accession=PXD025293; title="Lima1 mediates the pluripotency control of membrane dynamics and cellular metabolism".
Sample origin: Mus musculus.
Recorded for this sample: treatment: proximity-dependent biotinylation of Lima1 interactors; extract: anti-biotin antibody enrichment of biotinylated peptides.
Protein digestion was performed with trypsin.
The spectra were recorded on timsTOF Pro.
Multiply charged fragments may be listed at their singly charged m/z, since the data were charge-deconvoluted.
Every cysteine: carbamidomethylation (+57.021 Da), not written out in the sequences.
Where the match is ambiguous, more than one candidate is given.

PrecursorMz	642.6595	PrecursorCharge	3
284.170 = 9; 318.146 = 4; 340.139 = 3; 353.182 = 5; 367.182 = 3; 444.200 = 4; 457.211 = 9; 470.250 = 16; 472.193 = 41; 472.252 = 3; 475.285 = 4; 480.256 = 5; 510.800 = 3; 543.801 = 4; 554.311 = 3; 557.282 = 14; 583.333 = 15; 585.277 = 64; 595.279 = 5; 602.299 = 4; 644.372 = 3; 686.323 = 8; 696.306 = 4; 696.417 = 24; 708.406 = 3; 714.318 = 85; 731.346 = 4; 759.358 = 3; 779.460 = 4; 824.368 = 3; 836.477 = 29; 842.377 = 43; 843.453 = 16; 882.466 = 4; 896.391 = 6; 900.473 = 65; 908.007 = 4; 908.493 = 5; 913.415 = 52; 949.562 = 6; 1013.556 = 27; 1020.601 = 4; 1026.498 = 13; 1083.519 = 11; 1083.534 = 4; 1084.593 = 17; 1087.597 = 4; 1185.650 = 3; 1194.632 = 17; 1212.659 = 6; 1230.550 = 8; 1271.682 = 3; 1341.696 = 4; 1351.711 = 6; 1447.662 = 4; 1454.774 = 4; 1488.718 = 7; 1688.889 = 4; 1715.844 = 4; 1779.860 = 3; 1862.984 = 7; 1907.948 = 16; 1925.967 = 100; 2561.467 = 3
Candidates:
  HGYNIEQALGM(ox)LLWHK, high, 99%
Calculated mass: 1924.9618 Da
Precursor mass error: -2.7 ppm
From protein: REST corepressor 2 (Rcor2, Q8C796)
Protein positions: 100-115
Residues the ladder does not order: H1-N4
Peaks accounted for: 284.17 [y2], 318.15 [int(LGM(ox))], 340.14 [b3-H2O], 444.20 [a4], 457.21 [b8++], 470.25 [y3], 472.19 [b4], 557.28 [a5], 583.33 [y4], 585.28 [b5], 686.32 [a6], 696.31 [b6-H2O], 696.42 [y5], 714.32 [b6], 824.37 [b7-H2O], 836.48 [y7-CH4SO], 842.38 [b7], 843.45 [y6], 896.39 [b8-NH3], 900.47 [y7], 913.42 [b8], 949.56 [y8-CH4SO], 1013.56 [y8], 1020.60 [y9-CH4SO], 1026.50 [b9], 1083.52 [b10], 1084.59 [y9], 1212.66 [y10], 1230.55 [b11], 1341.70 [y11], 1454.77 [y12], 1779.86 [b15], 1925.97 [prec]